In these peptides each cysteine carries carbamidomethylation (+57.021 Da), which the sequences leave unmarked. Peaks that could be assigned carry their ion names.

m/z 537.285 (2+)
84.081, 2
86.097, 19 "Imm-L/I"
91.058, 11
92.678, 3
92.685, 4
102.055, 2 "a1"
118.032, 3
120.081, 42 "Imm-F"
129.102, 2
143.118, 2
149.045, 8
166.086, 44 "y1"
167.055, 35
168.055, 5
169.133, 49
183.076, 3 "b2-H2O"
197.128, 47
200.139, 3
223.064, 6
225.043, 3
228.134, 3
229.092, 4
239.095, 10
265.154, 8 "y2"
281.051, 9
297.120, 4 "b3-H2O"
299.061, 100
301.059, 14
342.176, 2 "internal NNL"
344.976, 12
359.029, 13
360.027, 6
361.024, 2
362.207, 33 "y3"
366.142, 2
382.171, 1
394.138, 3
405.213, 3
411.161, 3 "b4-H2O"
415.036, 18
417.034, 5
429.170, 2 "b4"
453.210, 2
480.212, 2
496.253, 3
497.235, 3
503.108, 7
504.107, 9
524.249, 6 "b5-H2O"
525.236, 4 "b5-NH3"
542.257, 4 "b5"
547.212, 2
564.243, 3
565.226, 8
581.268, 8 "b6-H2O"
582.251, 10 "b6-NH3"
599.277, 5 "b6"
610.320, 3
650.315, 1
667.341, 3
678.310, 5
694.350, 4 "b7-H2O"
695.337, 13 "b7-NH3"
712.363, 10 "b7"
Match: EANNLGIPVF (secure)
Modifications: none; Calculated mass: 1072.5553 Da; Cleavages seen: 6 of 9; Measured neutral mass: 1072.555 Da

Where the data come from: Conditions of this sample: method: data-dependent acquisition. Digestion of the proteins employed trypsin. MS2 fragmentation method: HCD.